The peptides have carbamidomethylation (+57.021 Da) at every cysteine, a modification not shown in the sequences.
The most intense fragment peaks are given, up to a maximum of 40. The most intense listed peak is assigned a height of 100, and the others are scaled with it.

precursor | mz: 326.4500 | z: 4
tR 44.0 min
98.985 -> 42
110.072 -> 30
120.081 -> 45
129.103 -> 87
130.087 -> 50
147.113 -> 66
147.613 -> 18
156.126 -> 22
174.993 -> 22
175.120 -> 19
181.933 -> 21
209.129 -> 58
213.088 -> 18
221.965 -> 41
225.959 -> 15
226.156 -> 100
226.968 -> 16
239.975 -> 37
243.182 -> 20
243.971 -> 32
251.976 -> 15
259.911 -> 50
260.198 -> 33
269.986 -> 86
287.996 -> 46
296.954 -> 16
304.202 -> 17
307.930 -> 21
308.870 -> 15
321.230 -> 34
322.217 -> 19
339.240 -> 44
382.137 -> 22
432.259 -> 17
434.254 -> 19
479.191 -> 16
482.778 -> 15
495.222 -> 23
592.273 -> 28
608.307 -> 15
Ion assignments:
* 147.113 = y1
* 260.198 = y2
* 434.254 = y7++
* 482.778 = y8++
* 226.156 = b2
* 339.240 = b3
* 129.103 = y1-H2O
* 130.087 = y1-NH3
* 209.129 = b2-NH3
* 321.230 = b3-H2O
* 322.217 = b3-NH3
* 382.137 = int(DEH)
* 479.191 = int(PDEH)
* 495.222 = int(DEHL)
* 592.273 = int(PDEHL)
* 110.072 = imm(H)
Best hit: KPIPDEHLILK 0.98
Molecular formula: C61H103N15O16
Calculated monoisotopic mass: 1301.7707 Da
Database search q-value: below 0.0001
From protein: Protein transport protein Sec31A (SEC31A, O94979)
Protein positions: 1110-1120
Taxon: Homo sapiens
Measured neutral mass: 1301.771 Da
Order not shown by the fragments: K1-P2, D5-I9

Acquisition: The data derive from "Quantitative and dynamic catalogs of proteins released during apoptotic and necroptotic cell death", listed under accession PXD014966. The sample originates from Homo sapiens. Urea denaturation and sonication, DTT reduction, iodoacetamide alkylation, LysC/trypsin overnight digestion, C18 StageTip cleanup; label-free LC-MS/MS on Orbitrap instruments. The sample: time: 1 h; method: label-free. The digesting enzyme was trypsin. The method of fragmentation was HCD.